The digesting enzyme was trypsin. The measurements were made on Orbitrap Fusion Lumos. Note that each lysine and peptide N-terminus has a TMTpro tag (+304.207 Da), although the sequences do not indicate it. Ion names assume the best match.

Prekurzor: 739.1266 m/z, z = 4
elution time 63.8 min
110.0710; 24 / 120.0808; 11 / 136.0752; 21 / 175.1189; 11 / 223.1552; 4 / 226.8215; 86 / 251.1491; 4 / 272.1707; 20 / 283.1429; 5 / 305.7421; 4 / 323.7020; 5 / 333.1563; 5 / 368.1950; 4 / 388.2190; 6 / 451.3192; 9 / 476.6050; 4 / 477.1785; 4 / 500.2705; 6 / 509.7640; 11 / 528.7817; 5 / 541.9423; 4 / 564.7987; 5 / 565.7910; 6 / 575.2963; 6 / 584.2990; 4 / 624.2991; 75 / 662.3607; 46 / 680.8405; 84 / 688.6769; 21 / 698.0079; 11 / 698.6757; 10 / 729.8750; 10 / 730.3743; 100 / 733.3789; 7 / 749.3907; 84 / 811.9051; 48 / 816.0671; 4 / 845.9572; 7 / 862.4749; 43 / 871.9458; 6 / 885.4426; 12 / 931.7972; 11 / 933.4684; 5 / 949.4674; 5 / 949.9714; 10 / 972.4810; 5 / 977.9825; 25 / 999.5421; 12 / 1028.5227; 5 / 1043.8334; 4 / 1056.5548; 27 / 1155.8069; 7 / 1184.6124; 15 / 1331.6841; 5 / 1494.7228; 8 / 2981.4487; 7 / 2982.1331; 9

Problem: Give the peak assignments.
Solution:
175.12,y1
662.36,y6
749.39,y7
862.47,y8
999.54,y9
500.27,y9 2+
1056.55,y10
528.78,y10 2+
1184.61,y11
1331.68,y12
323.70,b3 2+
388.22,b4 2+
509.76,b6 2+
624.30,b9 2+
680.84,b10 2+
730.37,b11 2+
811.91,b12 2+
885.44,b13 2+
949.47,b14 2+
977.98,b15 2+
698.01,b16 3+
816.07,b20 3+
584.30,y11-NH3 2+
223.16,int. HI-CO
251.15,int. HI
333.16,int. FQG
110.07,imm(H)
120.08,imm(F)
136.08,imm(Y)
949.97,b14 2+ isotope

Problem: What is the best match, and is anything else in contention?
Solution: ARNEQDGGDLVYFQGHISPGVYAR
Posterior probability: 99%

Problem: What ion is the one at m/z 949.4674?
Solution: It is b14 2+ at m/z 949.4674: the first 14 residues (ARNEQDGGDLVYFQ), charge 2+.

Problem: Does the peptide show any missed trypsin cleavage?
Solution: 1 in total, after R2.